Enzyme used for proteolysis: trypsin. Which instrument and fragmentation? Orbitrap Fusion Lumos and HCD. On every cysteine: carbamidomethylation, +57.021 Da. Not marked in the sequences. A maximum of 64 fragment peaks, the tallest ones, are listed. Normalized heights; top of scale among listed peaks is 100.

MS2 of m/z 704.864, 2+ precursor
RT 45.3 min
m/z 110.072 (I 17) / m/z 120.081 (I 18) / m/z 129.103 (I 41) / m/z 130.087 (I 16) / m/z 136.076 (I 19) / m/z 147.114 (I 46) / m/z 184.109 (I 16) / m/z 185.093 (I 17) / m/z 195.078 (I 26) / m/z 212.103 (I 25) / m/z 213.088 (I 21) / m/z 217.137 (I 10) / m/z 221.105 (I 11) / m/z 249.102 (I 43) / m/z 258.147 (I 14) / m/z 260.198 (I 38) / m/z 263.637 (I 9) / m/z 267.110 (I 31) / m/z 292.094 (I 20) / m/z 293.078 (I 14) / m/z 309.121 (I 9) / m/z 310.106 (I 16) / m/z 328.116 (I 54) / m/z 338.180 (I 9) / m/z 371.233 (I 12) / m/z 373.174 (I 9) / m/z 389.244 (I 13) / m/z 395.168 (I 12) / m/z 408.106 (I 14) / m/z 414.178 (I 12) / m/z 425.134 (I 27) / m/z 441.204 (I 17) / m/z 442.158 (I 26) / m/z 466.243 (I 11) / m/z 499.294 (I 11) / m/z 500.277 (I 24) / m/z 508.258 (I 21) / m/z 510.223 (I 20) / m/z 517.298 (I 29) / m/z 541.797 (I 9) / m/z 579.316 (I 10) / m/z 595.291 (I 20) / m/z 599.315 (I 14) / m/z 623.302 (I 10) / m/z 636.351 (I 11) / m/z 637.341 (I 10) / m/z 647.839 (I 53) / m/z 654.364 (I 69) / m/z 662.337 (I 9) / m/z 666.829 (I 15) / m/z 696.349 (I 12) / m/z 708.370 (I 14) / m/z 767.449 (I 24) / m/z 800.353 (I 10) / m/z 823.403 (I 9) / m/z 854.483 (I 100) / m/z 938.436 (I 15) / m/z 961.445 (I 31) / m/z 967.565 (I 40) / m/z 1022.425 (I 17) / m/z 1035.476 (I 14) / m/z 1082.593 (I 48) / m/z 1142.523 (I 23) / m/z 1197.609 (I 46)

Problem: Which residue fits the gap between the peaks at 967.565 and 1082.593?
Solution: Measured gap 115.028 versus residue mass 115.027: a match to aspartate (D).

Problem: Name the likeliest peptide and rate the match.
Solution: NPDDLSLHQELK [99%]

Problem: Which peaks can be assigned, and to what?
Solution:
110.072 → imm(H)
129.103 → y1-H2O
130.087 → y1-NH3
147.114 → y1
184.109 → a2
185.093 → int PD-CO
195.078 → b2-NH3
212.103 → b2
213.088 → int PD
260.198 → y2
309.121 → b3-H2O
310.106 → b3-NH3
328.116 → int PDD
371.233 → y3-H2O
389.244 → y3
395.168 → int HQE
425.134 → b4-NH3
441.204 → int PDDL
442.158 → b4
466.243 → int SLHQ
499.294 → y4-H2O
500.277 → y4-NH3
508.258 → int LHQE
517.298 → y4
541.797 → y9++
599.315 → y10++
623.302 → b11-NH3++
636.351 → y5-H2O
637.341 → y5-NH3
647.839 → y11++
654.364 → y5
696.349 → precursor-NH3++
767.449 → y6
854.483 → y7
967.565 → y8
1082.593 → y9
1197.609 → y10